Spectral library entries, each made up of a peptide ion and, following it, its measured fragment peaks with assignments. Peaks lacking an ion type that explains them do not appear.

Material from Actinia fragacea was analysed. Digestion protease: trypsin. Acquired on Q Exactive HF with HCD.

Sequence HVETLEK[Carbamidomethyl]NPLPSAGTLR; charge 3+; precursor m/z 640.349
  mz:701.39 ab:100 [y7]
  mz:110.07 ab:26 [Imm-H]
  mz:911.53 ab:23 [y9]
  mz:209.14 ab:22 [a2]
  mz:504.76 ab:20 [b8^2+]
  mz:237.13 ab:19 [b2]
  mz:544.77 ab:17 [b9-NH3^2+]
  mz:175.12 ab:11 [y1]
  mz:553.28 ab:11 [b9^2+]
  mz:229.12 ab:10 [internal VE]
  mz:709.35 ab:8 [b6]
  mz:496.24 ab:7 [b8-NH3^2+]
  mz:351.20 ab:7 [y7^2+]
  mz:604.34 ab:7 [y6]
  mz:201.12 ab:6 [internal VE-CO]
  mz:186.12 ab:6 [y3-H2O^2+]
  mz:1025.56 ab:6 [y10]
  mz:1008.50 ab:5 [b8]
Probability correct: 0.90

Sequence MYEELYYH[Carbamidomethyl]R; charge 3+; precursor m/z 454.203
  mz:136.08 ab:100 [Imm-Y]
  mz:104.05 ab:63 [Imm-M]
  mz:695.32 ab:43 [y4]
  mz:267.11 ab:42 [a2]
  mz:532.26 ab:41 [y3]
  mz:265.12 ab:27 [internal YE-CO]
  mz:808.41 ab:24 [y5]
  mz:175.12 ab:23 [y1]
  mz:937.45 ab:23 [y6]
  mz:293.11 ab:22 [internal YE]
  mz:369.20 ab:21 [y2]
  mz:259.09 ab:16 [internal EE]
  mz:524.74 ab:11 [y7-H2O^2+]
  mz:231.10 ab:11 [internal EE-CO]
  mz:422.15 ab:11 [internal YEE]
  mz:102.05 ab:8 [Imm-E]
  mz:1066.49 ab:8 [y7]
  mz:348.17 ab:7 [y4^2+]
  mz:404.71 ab:6 [y5^2+]
  mz:215.14 ab:6 [internal EL-CO]
  mz:241.08 ab:5 [internal EE-H2O]
  mz:358.15 ab:5 [internal YH[Carbamidomethyl]]
  mz:460.22 ab:5 [y6-H2O^2+]
  mz:266.63 ab:5 [y3^2+]
  mz:243.13 ab:5 [internal EL]
Probability correct: 0.90

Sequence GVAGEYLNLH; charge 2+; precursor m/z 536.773
  mz:129.10 ab:100 [a2]
  mz:136.08 ab:54 [Imm-Y]
  mz:157.10 ab:44 [b2]
  mz:156.08 ab:23 [y1]
  mz:293.11 ab:19 [internal EY]
  mz:265.12 ab:18 [internal EY-CO]
  mz:383.20 ab:15 [y3]
  mz:110.07 ab:15 [Imm-H]
  mz:228.13 ab:15 [b3]
  mz:102.05 ab:13 [Imm-E]
  mz:496.29 ab:12 [y4]
  mz:659.35 ab:12 [y5]
  mz:129.07 ab:11 [internal AG]
  mz:101.07 ab:10 [internal AG-CO]
  mz:916.45 ab:9 [y8]
  mz:269.16 ab:8 [y2]
Probability correct: 0.99

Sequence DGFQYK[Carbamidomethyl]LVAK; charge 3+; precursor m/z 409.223
  mz:120.08 ab:100 [Imm-F]
  mz:147.11 ab:29 [y1]
  mz:136.08 ab:28 [Imm-Y]
  mz:129.10 ab:25 [y1-H2O]
  mz:445.26 ab:22 [y7-NH3^2+]
  mz:218.15 ab:20 [y2]
  mz:130.09 ab:19 [y1-NH3]
  mz:145.06 ab:13 [a2]
  mz:778.48 ab:12 [y6]
  mz:389.74 ab:12 [y6^2+]
  mz:201.12 ab:11 [y2-NH3]
  mz:430.30 ab:10 [y4]
  mz:317.22 ab:10 [y3]
  mz:101.07 ab:10 [Imm-Q]
  mz:173.06 ab:8 [b2]
  mz:615.41 ab:8 [y5]
  mz:200.14 ab:7 [y2-H2O]
Probability correct: 0.90

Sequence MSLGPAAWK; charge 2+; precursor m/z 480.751
  mz:104.05 ab:100 [Imm-M]
  mz:629.34 ab:77 [y6]
  mz:129.10 ab:76 [y1-H2O]
  mz:829.45 ab:66 [y8]
  mz:333.19 ab:49 [y2]
  mz:191.08 ab:49 [a2]
  mz:742.42 ab:46 [y7]
  mz:147.11 ab:40 [y1]
  mz:130.09 ab:39 [y1-NH3]
  mz:572.32 ab:32 [y5]
  mz:219.08 ab:28 [b2]
Probability correct: 0.99

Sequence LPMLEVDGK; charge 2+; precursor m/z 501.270
  mz:129.10 ab:100 [y1-H2O]
  mz:660.35 ab:86 [y6]
  mz:444.73 ab:73 [y8^2+]
  mz:204.13 ab:69 [y2]
  mz:791.39 ab:59 [y7]
  mz:147.11 ab:59 [y1]
  mz:201.11 ab:38 [y4-NH3^2+]
  mz:102.05 ab:38 [Imm-E]
  mz:104.05 ab:33 [Imm-M]
  mz:888.44 ab:30 [y8]
  mz:187.11 ab:28 [y2-NH3]
  mz:130.09 ab:26 [y1-NH3]
  mz:183.15 ab:26 [a2]
  mz:547.27 ab:24 [y5]
  mz:471.22 ab:19 [internal PMLE]
Probability correct: 0.99